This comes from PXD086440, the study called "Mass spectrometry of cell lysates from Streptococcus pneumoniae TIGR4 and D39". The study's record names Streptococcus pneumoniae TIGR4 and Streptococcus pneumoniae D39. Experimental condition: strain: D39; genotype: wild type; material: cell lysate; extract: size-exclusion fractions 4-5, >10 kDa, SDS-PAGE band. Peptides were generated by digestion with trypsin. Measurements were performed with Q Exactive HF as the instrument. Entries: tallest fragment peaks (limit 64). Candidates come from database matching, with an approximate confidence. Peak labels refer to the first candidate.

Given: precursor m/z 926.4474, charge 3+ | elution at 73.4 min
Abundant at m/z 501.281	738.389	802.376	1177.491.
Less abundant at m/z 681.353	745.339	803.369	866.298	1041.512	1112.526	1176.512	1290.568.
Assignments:
501.281 → y4
802.376 → y7
1177.491 → b12
1176.512 → y11
1112.526 → y11-CH4SO
803.369 → b8
1290.568 → b13
Hits:
#1 NM(ox)ITGAAQMDGAILVVASTDGPM(ox)PQTR (uncertain, 50%)
#2 NMITGAAQM(ox)DGAILVVASTDGPM(ox)PQTR (outside chance, 5%)
#3 another sequence or form (uncertain, 45%)
Neutral mass: 2776.320 Da